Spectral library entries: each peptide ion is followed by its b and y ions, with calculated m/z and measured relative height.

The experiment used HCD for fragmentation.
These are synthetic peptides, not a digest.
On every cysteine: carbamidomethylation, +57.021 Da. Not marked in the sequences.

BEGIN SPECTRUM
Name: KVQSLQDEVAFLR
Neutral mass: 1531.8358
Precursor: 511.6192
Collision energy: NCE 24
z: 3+
M/Z Int. Ion
175.119 300 y1
228.171 200 b2
253.658 300 y4++
288.203 800 y2
303.192 400 y5++
342.706 300 b6++
356.229 1500 b3
400.219 400 b7++
435.271 3101 y3
443.261 500 b4
464.740 1000 b8++
489.256 300 y8++
506.309 10000 y4
514.275 300 b9++
549.793 100 b10++
556.345 1801 b5
605.377 4399 y5
684.404 1200 b6
734.420 800 y6
799.431 1600 b7
849.446 2200 y7
928.473 3899 b8
977.505 300 y8
1027.542 300 b9
1098.579 100 b10
END SPECTRUM

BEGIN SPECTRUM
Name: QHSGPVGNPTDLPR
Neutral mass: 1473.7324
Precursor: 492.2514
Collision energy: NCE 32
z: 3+
M/Z Int. Ion
175.119 1899 y1
193.132 700 y3++
254.119 800 b5++
266.125 700 b2
272.172 1300 y2
349.695 5698 y6++
385.256 10000 y3
410.178 1200 b4
500.283 3301 y4
601.330 3899 y5
606.299 1000 b6
663.321 1899 b7
698.383 6001 y6
777.364 1400 b8
869.448 300 y8
END SPECTRUM

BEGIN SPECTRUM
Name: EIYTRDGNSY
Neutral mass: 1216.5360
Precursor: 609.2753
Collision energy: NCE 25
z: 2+
M/Z Int. Ion
182.081 8101 y1
243.134 4099 b2
269.113 3201 y2
488.212 1500 y8++
663.346 500 b5
711.306 1600 y6
812.353 3999 y7
949.437 1500 b8
975.417 10000 y8
1036.469 1400 b9
END SPECTRUM

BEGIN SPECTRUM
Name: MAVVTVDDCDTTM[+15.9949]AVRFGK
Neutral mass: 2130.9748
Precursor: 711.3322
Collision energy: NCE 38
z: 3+
M/Z Int. Ion
147.113 1200 y1
203.085 10000 b2
204.134 500 y2
302.153 3799 b3
351.203 1300 y3
507.304 2400 y4
606.372 1300 y5
651.302 1100 y11++
677.409 1801 y6
766.329 400 y13++
824.445 400 y7
866.387 300 y15++
925.492 1000 y8
1026.540 1000 y9
1141.567 400 y10
1301.598 400 y11
1531.652 800 y13
END SPECTRUM

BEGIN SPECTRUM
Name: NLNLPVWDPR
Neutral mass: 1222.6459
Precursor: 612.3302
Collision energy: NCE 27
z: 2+
M/Z Int. Ion
175.119 200 y1
228.134 4199 b2
272.172 2700 y2
342.177 3000 b3
385.203 700 y6++
387.199 400 y3
441.745 200 y7++
455.261 1600 b4
573.278 600 y4
672.346 400 y5
769.399 10000 y6
882.483 1300 y7
996.526 2800 y8
END SPECTRUM

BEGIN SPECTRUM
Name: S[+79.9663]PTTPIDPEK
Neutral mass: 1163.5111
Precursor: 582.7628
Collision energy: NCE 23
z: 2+
M/Z Int. Ion
147.113 900 y1
265.058 1000 b2
349.690 700 y6++
366.106 700 b3
373.208 6699 y3
400.213 300 y7++
467.154 1500 b4
488.235 1200 y4
499.264 400 y9++
677.291 300 b6
698.372 10000 y6
792.318 700 b7
799.420 3701 y7
900.467 800 y8
END SPECTRUM

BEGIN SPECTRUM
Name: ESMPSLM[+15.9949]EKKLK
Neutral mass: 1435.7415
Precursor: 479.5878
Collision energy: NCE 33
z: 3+
M/Z Int. Ion
147.113 1801 y1
217.082 700 b2
260.197 800 y2
388.292 500 y3
396.736 300 y6++
453.278 700 y7++
496.794 2400 y8++
516.387 400 y4
545.320 10000 y9++
610.841 600 y10++
645.429 400 y5
792.465 500 y6
905.549 300 y7
992.581 600 y8
1089.634 100 y9
END SPECTRUM

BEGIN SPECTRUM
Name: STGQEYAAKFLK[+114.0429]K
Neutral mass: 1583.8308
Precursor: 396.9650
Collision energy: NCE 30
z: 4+
M/Z Int. Ion
147.113 2900 y1
189.087 5898 b2
246.108 400 b3
374.167 1500 b4
389.251 9800 y2
424.771 4099 y6++
460.290 10000 y7++
502.335 4399 y3
503.210 2000 b5
541.821 4800 y8++
606.343 3000 y9++
649.403 9902 y4
670.372 2000 y10++
698.883 800 y11++
777.498 2800 y5
848.535 1899 y6
919.572 1000 y7
END SPECTRUM

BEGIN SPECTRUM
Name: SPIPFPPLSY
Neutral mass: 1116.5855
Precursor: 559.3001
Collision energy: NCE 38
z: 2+
M/Z Int. Ion
182.081 10000 y1
185.092 2100 b2
269.113 6299 y2
298.176 2000 b3
395.229 3401 b4
479.250 600 y4
542.297 5400 b5
576.303 4199 y5
639.350 3000 b6
849.487 800 b8
936.519 300 b9
END SPECTRUM

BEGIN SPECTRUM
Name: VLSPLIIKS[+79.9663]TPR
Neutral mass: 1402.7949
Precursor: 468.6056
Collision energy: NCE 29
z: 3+
M/Z Int. Ion
175.119 2500 y1
213.160 7798 b2
272.172 3401 y2
300.192 1100 b3
373.219 1899 y3
391.202 1200 y6++
447.744 1400 y7++
540.218 1200 y4
552.812 9702 y9++
596.328 10000 y10++
652.871 3601 y11++
668.313 1700 y5
781.397 5498 y6
894.481 2400 y7
1007.565 1200 y8
END SPECTRUM

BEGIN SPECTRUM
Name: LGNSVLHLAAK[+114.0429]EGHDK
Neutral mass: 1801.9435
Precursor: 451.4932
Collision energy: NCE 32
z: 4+
M/Z Int. Ion
147.113 4500 y1
171.113 4099 b2
262.140 3501 y2
372.188 2600 b4
399.199 2200 y3
414.204 1400 y6++
444.905 1000 y11+++
449.723 2700 y7++
456.220 7300 y4
485.241 1899 y8++
506.939 1200 y13+++
541.783 1899 y9++
585.263 7598 y5
610.313 8501 y10++
666.855 7700 y11++
702.883 1200 b13++
716.389 2700 y12++
721.399 1000 b7
759.905 6699 y13++
827.401 3601 y6
898.438 5098 y7
969.475 10000 y8
1082.559 7100 y9
1219.618 1000 y10
END SPECTRUM

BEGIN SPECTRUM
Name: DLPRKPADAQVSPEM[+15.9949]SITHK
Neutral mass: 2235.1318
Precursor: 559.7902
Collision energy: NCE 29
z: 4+
M/Z Int. Ion
147.113 3750 y1
229.118 2500 b2
249.655 417 y4++
284.172 2084 y2
293.171 417 y5++
364.865 1250 b10+++
366.689 2917 y6++
385.219 4167 y3
426.898 4167 b12+++
447.246 833 b8++
479.737 9585 y8++
482.272 4167 b4
482.764 2917 b9++
498.303 2084 y4
502.263 833 b14+++
523.253 2084 y9++
546.793 7500 b10++
572.787 833 y10++
585.336 7915 y5
596.328 10000 b11++
610.367 833 b5
639.844 8750 b12++
651.663 833 b18+++
670.014 2917 y18+++
732.371 5835 y6
752.891 6665 b14++
778.457 833 b7
826.409 1250 b15++
861.413 2084 y7
869.925 417 b16++
893.484 833 b8
958.466 5415 y8
964.521 833 b9
1045.498 1250 y9
END SPECTRUM

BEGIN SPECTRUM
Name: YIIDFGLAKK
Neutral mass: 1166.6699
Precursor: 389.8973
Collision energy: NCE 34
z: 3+
M/Z Int. Ion
147.113 3799 y1
258.679 400 y5++
275.208 3000 y2
277.155 3301 b2
332.213 800 y6++
346.245 3000 y3
389.727 1100 y7++
390.239 1100 b3
446.269 500 y8++
459.329 1100 y4
516.350 4700 y5
663.419 2600 y6
778.446 10000 y7
891.530 600 y8
END SPECTRUM